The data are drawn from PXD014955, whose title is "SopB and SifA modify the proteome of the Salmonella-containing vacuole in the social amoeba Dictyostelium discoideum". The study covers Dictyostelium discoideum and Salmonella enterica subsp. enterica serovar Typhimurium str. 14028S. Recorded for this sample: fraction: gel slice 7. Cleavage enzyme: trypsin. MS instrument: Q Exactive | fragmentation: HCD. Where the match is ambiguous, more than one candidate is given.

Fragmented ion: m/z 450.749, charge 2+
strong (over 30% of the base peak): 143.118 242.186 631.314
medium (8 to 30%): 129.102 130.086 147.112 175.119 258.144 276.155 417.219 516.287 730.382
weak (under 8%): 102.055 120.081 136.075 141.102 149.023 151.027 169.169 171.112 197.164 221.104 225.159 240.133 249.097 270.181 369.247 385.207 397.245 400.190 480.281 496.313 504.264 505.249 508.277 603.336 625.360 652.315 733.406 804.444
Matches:
* (cam)-IVDVGGQR	moderate
* (cam)-LVDVGGQR	very weak
The sequence fits with Ile and with Leu.
Neutral mass: 899.483 Da
Fragment matches, assuming the first: 143.118 a1; 171.112 b1; 175.119 y1; 242.186 a2; 270.181 b2; 385.207 b3; 400.190 y4-NH3; 417.219 y4; 516.287 y5; 631.314 y6; 730.382 y7